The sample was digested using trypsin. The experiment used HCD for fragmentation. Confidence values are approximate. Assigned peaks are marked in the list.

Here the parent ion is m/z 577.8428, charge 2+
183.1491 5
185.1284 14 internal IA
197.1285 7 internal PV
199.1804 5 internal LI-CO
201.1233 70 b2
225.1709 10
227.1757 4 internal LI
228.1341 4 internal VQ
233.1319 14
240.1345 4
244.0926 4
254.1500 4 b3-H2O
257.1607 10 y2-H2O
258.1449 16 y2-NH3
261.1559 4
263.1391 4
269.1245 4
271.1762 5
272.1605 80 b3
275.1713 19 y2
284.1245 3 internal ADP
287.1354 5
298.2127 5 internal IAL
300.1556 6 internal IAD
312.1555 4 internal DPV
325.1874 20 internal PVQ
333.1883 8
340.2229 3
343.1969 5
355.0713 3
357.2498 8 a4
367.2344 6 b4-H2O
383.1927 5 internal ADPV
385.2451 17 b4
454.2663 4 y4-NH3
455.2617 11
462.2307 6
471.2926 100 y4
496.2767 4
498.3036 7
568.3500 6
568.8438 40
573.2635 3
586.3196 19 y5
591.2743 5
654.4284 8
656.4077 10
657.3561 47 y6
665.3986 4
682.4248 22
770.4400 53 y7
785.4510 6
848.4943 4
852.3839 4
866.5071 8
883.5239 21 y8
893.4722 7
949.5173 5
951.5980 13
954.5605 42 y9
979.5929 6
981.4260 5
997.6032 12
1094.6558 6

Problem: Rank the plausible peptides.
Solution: SIALIADPVQK
Posterior probability: 0.99
Not ruled out: none
Apparently also in the isolation window: RIVEALPSIR [z=2] - b4 (498.3036); y6 (656.4077); b6 (682.4248); y7 (785.4510); b8 (866.5071); b9 (979.5929); y9 (997.6032)